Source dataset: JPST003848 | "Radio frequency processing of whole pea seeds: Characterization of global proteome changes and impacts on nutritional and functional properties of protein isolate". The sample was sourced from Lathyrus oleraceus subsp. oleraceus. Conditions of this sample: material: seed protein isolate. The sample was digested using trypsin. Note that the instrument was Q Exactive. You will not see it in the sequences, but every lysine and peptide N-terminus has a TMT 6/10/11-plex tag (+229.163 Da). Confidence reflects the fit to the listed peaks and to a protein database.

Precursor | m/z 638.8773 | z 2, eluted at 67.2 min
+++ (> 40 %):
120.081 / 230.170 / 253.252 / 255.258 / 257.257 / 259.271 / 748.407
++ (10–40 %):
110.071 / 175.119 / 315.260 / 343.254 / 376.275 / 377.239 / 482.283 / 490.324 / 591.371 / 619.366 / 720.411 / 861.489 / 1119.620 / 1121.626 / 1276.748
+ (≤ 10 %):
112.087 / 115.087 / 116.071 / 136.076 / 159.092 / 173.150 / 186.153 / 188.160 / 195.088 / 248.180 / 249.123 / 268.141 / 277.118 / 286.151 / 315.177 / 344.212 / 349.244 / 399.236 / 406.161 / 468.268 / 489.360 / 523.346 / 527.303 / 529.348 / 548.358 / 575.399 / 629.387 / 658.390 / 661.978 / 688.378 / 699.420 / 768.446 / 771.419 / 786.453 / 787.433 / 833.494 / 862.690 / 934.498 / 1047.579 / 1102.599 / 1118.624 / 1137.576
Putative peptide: LFEEILQR
Conf.: near certain
Modified residues: only the fixed ones | Error: +0.8 ppm | Share of listed intensity explained: 39% | Bond coverage: 6 of 7 | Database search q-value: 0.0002 | Taxon: Pisum sativum | Observed mass: 1275.740 Da | Order not fixed by the main ion series: L6-Q7
Interpreted peaks: 175.119: y1, 529.348: y4, 658.390: y5, 787.433: y6, 934.498: y7, 343.254: b1, 490.324: b2, 619.366: b3, 748.407: b4, 861.489: b5, 286.151: y2-17, 399.236: y3-17, 315.260: a1, 591.371: a3, 720.411: a4, 833.494: a5, 1276.748: parent, 406.161: internal-FEE, 112.087: imm(R-17), 120.081: imm(F), 230.170: whole tag